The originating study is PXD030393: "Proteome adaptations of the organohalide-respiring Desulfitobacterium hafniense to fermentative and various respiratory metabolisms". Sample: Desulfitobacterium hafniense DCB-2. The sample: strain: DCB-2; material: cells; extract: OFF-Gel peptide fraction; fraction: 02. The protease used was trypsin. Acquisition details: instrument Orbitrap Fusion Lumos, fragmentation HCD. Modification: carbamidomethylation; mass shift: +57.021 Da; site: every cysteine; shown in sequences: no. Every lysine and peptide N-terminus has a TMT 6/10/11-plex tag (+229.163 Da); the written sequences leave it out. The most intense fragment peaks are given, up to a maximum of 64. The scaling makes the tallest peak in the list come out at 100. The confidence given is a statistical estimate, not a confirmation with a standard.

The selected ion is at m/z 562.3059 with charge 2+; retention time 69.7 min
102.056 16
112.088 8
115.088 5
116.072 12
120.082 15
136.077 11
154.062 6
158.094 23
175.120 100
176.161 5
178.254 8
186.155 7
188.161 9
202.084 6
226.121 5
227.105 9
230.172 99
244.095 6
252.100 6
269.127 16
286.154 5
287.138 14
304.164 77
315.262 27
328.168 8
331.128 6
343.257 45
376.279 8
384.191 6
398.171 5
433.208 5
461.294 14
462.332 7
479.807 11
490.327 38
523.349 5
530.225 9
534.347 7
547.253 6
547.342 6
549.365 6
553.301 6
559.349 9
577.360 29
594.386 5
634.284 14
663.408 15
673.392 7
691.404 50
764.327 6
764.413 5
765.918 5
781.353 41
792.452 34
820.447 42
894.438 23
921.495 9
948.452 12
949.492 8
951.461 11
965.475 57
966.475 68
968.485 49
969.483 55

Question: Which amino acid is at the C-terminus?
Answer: Arginine (R)

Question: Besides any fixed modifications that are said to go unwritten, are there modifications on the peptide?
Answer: No modification to report.

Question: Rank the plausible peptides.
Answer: LFSNEER
ID confidence: 99%

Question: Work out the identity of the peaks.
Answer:
175.120 → y1+
304.164 → y2+
433.208 → y3+
547.253 → y4+
634.284 → y5+
781.353 → y6+
343.257 → b1+
490.327 → b2+
577.360 → b3+
691.404 → b4+
820.447 → b5+
949.492 → b6+
158.094 → y1-NH3+
286.154 → y2-H2O+
287.138 → y2-NH3+
530.225 → y4-NH3+
764.327 → y6-NH3+
559.349 → b3-H2O+
673.392 → b4-H2O+
315.262 → a1+
462.332 → a2+
549.365 → a3+
663.408 → a4+
792.452 → a5+
921.495 → a6+
553.301 → parent-H2O++
202.084 → internal-SN
244.095 → internal-NE
331.128 → internal-SNE
102.056 → imm(E)
112.088 → imm(R-NH3)
120.082 → imm(F)
230.172 → whole tag

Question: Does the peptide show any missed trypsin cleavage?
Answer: No, none.